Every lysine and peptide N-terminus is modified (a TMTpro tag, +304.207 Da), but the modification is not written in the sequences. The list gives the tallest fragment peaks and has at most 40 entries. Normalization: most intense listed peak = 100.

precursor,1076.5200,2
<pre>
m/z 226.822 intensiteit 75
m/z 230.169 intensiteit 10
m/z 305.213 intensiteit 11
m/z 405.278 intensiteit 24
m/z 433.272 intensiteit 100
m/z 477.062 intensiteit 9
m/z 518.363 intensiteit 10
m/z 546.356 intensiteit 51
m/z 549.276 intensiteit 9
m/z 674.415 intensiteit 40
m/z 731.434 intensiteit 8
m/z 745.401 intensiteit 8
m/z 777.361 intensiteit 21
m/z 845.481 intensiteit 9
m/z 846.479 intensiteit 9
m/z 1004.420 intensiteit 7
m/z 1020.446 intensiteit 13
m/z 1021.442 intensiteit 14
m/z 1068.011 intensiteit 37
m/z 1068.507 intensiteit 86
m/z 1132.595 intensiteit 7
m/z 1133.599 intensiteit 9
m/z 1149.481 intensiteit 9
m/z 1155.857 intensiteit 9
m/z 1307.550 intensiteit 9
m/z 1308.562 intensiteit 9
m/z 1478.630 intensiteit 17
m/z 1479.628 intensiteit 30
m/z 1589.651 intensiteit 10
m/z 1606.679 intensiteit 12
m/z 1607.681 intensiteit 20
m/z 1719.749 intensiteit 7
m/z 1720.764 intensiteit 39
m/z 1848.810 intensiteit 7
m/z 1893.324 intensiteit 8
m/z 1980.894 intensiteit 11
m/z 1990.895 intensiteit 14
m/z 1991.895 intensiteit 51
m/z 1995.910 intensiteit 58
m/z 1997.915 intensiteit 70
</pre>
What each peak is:
y4	549.276
y6 +NN	777.361
y8 +NE	1020.446
y9 +E	1149.481
y11 +SA	1307.550
y13 +GN	1478.630
y14 +Q	1606.679
y15 +I	1719.749
b1 +Q	433.272
b2 +I	546.356
b3 +Q	674.415
b4 +G	731.434
b5 +N	845.481
b8 +SAE	1132.595
y14-NH3	1589.651
a1	405.278
a2	518.363
p-NH3^2	1068.011
intact tag	305.213
b5+i	846.479
y8+i	1021.442
p-NH3^2+i	1068.507
b8+i	1133.599
y11+i	1308.562
y13+i	1479.628
y14+i	1607.681
Proposed sequence: QIQGNSAENENNSWTR [0.99]
PTMs: only the fixed ones; Monoisotopic mass: 2151.0266 Da; Precursor mass error: -0.5 ppm; Bond coverage: 9 of 15; Observed mass: 2151.025 Da

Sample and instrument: Protein digestion was performed with trypsin. Instrument: Orbitrap Fusion Lumos.